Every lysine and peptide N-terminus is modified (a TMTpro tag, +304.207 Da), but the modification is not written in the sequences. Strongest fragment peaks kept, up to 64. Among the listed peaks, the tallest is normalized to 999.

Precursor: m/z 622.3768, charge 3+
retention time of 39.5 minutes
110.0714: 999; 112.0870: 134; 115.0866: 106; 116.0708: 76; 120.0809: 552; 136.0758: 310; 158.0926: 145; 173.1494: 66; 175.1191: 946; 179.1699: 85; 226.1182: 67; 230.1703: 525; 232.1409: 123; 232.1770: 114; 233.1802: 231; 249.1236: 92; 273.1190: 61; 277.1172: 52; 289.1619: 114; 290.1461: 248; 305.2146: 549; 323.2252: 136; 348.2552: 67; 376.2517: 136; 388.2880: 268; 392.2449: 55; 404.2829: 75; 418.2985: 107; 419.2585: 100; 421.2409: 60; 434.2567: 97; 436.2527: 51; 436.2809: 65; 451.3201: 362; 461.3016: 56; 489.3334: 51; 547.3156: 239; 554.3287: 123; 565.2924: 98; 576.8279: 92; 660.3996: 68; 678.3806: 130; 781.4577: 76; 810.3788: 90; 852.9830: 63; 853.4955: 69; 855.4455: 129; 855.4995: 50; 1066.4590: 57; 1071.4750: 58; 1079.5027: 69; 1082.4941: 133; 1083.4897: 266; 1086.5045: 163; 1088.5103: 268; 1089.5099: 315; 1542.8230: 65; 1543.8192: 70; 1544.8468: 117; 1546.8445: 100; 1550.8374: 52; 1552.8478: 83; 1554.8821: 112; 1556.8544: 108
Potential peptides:
1. AKFENLCK - 90%
Modified residues: only the fixed ones
Molecular formula: C66[13C]21H144N14[15N]6O21S
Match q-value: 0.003
Order taken from the database: K2-E4, N5-L6
What each peak is: 120.0809 -> F immonium, 305.2146 -> cleaved tag, 348.2552 -> a1, 376.2517 -> b1, 451.3201 -> y1, 554.3287 -> y2, 781.4577 -> y4

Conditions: The sample derives from Homo sapiens. The sample: strain: LNCaP; material: nuclear lysate. The enzyme used for digestion was trypsin. Data were collected with HCD fragmentation on Orbitrap Exploris 480.